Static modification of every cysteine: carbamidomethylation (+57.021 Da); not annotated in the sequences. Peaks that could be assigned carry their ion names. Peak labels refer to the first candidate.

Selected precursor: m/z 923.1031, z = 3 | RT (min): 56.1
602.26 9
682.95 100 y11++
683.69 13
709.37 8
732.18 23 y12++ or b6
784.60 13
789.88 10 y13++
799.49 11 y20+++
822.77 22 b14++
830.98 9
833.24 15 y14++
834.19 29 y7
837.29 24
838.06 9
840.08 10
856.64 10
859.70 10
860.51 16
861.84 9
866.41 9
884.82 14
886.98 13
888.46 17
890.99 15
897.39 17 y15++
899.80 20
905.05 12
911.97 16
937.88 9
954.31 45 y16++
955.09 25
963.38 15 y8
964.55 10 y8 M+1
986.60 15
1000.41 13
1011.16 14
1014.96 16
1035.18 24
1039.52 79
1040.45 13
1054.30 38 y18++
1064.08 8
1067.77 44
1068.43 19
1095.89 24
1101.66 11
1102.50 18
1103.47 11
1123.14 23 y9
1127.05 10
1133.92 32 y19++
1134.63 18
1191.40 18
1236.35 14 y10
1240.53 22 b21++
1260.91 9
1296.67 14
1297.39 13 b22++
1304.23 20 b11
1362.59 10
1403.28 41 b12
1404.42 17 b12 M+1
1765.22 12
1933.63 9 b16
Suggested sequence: (pyro)-QFLECAQNQSDVKLCEGFNEVLR (confidence 0.90)
Molecular formula: C118H183N33O40S2 | Monoisotopic mass: 2766.2742 Da | Intensity explained: 43% | Bonds covered: 15 of 22 | Observed mass: 2766.287 Da | Residues the ladder does not order: Q1-L3, A6-Q7, G17-V21

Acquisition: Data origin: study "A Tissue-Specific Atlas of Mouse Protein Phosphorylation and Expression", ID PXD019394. The sample analysed here came from Mus musculus. Sample details: run type: fraction series; material: testis; extract: phosphopeptides, SCX-IMAC enrichment; fraction: 10. The proteins were cleaved with trypsin. The fragmentation method was CID, and the measurements were made on LTQ Orbitrap. Fragment m/z values are accurate only to about 0.5.